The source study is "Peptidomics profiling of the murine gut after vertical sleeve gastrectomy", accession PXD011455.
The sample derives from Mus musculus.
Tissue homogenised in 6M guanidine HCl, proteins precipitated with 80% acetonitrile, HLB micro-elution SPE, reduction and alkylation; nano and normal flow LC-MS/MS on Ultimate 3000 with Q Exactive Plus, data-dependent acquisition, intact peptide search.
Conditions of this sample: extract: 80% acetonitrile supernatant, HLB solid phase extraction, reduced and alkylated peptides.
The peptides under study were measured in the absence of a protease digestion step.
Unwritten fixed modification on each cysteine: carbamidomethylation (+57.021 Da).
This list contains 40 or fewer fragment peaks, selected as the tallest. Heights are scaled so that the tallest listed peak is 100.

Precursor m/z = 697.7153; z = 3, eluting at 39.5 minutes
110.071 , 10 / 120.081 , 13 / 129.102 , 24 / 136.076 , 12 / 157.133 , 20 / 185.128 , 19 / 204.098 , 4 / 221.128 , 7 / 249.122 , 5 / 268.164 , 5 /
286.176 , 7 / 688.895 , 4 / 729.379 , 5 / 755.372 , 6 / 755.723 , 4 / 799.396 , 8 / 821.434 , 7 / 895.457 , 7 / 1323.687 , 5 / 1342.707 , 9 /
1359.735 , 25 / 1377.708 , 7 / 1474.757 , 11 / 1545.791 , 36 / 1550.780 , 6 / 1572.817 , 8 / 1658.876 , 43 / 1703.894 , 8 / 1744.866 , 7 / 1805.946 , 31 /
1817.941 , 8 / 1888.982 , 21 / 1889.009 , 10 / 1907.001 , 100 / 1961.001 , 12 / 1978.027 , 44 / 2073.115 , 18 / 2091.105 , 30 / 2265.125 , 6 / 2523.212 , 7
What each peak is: {"110.071": "Imm-H", "120.081": "Imm-F", "136.076": "Imm-Y", "157.133": "a2", "185.128": "b2", "204.098": "y2", "221.128": "TF-CO internal", "249.122": "TF internal", "268.164": "b3-H2O", "286.176": "b3", "729.379": "y12-NH3++", "799.396": "y7-NH3", "821.434": "y14-NH3++", "1342.707": "y11-NH3", "1359.735": "y11", "1474.757": "y12", "1545.791": "y13", "1658.876": "y14", "1805.946": "y15", "1888.982": "y16-H2O", "1907.001": "y16", "1961.001": "y17-NH3", "1978.027": "y17", "2091.105": "precursor"}
Candidate sequences:
1. IATFIADHIRHHAKYLNA (0.90)
Theoretical neutral mass: 2090.1174 Da | Share of listed intensity explained: 78% | Backbone bonds with an ion: 8 of 17 | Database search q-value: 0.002 | Protein match: S-formylglutathione hydrolase (Esd, Q9R0P3) | Residues: 265-282 | Neutral mass: 2090.124 Da